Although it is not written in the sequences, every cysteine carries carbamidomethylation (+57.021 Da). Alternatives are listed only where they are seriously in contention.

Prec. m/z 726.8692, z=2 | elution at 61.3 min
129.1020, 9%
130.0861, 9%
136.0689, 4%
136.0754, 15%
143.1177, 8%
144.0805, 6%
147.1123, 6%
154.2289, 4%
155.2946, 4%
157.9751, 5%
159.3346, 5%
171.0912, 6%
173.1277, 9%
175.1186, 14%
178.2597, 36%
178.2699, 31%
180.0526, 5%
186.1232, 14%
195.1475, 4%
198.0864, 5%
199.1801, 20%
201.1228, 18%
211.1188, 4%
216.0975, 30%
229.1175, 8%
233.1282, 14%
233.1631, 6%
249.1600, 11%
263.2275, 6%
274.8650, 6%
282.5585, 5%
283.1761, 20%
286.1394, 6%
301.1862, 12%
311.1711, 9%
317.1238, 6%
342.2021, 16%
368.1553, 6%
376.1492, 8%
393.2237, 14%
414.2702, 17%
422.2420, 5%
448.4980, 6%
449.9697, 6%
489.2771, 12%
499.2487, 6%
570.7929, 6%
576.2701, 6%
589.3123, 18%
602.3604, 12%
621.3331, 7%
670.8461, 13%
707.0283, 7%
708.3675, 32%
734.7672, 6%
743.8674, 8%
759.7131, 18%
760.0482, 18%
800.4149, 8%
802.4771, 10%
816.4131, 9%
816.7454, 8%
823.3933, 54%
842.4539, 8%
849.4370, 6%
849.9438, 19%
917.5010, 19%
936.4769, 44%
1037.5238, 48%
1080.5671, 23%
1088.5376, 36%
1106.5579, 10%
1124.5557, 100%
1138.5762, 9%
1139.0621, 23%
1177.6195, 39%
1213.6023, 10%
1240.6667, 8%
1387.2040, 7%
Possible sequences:
1. AGSISTLDSLDFAR - firm
PTMs: none
Precursor error: -1.2 ppm
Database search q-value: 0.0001
Neutral mass: 1451.724 Da
Stretches of unproven order: A1-S3, L10-D11, F12-A13
Peak identities:
175.1186  y1
198.0864  b3-H2O
216.0975  b3
311.1711  b4-H2O
393.2237  y3
499.2487  b6-H2O
621.3331  y5
708.3675  y6
823.3933  y7
936.4769  y8
1037.5238  y9
1124.5557  y10

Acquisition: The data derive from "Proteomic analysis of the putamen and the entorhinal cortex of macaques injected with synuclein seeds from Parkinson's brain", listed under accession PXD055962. Sample details: organism: Papio (baboon). Protease used: trypsin. Note that the data were acquired on Orbitrap Fusion Lumos with HCD fragmentation.